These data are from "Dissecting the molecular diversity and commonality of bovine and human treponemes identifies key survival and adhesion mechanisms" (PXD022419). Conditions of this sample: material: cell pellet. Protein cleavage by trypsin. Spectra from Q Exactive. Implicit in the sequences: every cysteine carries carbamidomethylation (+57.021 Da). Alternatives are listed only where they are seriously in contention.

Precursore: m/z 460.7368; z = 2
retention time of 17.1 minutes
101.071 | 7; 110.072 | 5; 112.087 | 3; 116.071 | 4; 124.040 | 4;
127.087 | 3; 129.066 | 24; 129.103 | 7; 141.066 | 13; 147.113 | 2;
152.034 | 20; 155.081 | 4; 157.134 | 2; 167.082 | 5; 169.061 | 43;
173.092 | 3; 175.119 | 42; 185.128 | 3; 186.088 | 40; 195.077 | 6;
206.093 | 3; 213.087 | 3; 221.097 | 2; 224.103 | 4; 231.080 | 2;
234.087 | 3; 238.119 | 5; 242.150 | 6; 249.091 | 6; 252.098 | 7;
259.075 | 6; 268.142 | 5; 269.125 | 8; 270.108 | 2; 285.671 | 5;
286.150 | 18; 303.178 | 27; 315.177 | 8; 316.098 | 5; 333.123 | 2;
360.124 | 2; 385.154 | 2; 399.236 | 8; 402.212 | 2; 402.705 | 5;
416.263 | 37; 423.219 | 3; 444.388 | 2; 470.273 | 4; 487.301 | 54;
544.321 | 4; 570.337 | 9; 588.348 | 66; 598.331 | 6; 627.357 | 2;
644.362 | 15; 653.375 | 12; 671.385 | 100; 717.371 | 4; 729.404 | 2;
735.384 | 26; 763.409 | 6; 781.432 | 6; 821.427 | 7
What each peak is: 101.071 is imm. Q | 112.087 is imm. R-NH3 | 155.081 is internal TA-H2O | 157.134 is internal AL-CO | 169.061 is b2-NH3+ | 173.092 is internal TA | 175.119 is y1+ | 185.128 is internal AL | 186.088 is b2+ | 221.097 is internal M[+15.9949]T-CO | 231.080 is internal M[+15.9949]T-H2O | 242.150 is internal LQ | 249.091 is internal M[+15.9949]T | 269.125 is b3-CH4SO+ | 285.671 is y5-H2O++ | 286.150 is y2-NH3+ | 303.178 is y2+ | 316.098 is b3-NH3+ | 333.123 is b3+ | 399.236 is y3-NH3+ | 416.263 is y3+ | 423.219 is y7-H2O++ | 470.273 is y4-NH3+ | 487.301 is y4+ | 570.337 is y5-H2O+ | 588.348 is y5+ | 671.385 is y6-CH4SO+ | 717.371 is y6-H2O+ | 735.384 is y6+
Match: GQM[+15.9949]TALQR
Probability correct: 99%
Molecular formula: C36H65N13O13S
Theoretical neutral mass: 919.4546 Da
Precursor error: +4.9 ppm
Matched intensity: 72%
Bonds covered: 6 of 7
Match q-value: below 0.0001
Protein: Glutaconyl-CoA decarboxylase subunit alpha (HMPREF9195_01433, A0AA87TER5)
Location: 59-66